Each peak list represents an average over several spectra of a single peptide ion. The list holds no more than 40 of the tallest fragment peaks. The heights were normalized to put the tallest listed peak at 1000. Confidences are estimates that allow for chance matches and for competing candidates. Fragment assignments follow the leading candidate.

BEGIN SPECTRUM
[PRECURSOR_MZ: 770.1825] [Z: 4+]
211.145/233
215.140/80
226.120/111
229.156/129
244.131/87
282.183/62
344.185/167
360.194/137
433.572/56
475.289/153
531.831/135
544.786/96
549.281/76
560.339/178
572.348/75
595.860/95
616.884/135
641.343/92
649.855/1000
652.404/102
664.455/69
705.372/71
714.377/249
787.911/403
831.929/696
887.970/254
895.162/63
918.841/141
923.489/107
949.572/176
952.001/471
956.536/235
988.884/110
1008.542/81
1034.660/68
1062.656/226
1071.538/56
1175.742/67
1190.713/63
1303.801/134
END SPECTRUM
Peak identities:
549.28  y4
544.79  y10++
649.86  y12++ +PL
433.57  y12+++
714.38  y13++ +E
787.91  y14++ +F
887.97  y16++ +LS
923.49  y17++ +A
952.00  y18++ +G
1008.54  y19++ +I
895.16  y25+++
918.84  y26+++ +A
956.54  y27+++ +L
988.88  y28+++ +P
211.15  b2 +LP
664.46  b6
949.57  b9 +PGM
475.29  b9++
1062.66  b10 +L
531.83  b10++
1175.74  b11 +I
616.88  b12++ +G
1303.80  b13 +A
652.40  b13++
1071.54  y10-NH3
641.34  y12-NH3++
1034.66  a10
226.12  internal GPA
282.18  internal PLA
Peptide call: LPLALRPGMLIGALSFEPLSGPAARPYNR
Assignment confidence: firm, 99%
Modified residues: none | Monoisotopic mass: 3076.7008 Da | Residues whose order the peaks leave open: L5-R6, P7-M9, L14-S15, P18-L19, S20-R25, P26-R29

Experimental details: The sample was taken from Escherichia coli. Precursors were fragmented using HCD.